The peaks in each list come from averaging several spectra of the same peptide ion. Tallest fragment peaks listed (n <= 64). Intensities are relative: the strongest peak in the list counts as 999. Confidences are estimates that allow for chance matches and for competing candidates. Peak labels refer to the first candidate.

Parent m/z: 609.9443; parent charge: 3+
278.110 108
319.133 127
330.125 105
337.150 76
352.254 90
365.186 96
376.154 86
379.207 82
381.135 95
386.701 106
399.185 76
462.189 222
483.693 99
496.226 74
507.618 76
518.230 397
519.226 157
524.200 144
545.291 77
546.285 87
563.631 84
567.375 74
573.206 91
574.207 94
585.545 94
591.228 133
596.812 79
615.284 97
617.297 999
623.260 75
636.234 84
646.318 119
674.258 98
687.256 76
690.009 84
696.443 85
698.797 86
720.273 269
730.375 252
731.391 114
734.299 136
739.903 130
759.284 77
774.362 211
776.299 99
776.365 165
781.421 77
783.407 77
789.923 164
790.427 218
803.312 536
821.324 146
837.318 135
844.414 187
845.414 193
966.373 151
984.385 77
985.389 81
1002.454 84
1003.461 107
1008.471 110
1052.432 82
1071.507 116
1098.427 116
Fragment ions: {"y_3 +HGY": 376.154, "y_5 +AA": 518.230, "y_6 +V": 617.297, "y_7 +I": 730.375, "y_8 +N": 844.414, "b_4": 462.189, "b_5 +E": 591.228, "b_6 +E": 720.273, "b_7 +T": 821.324, "b_8 +Y": 984.385, "b_9 +N": 1098.427, "b_5-H2O": 573.206, "b_5-NH3": 574.207, "b_7-H2O": 803.312, "b_8-H2O": 966.373, "YN internal": 278.110, "VAAH internal": 379.207, "y_5 M+1": 519.226, "y_8 M+1": 845.414, "b_8 M+1": 985.389}
Best candidate: FGQEEETYNIVAAHGY, firm, 99%
Intensity explained: 49%
From protein: Photosystem II protein D1 (psbA, P48183)
Protein's organism: Zea mays

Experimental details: The biological source of the sample is Zea mays. Fragmentation | CID.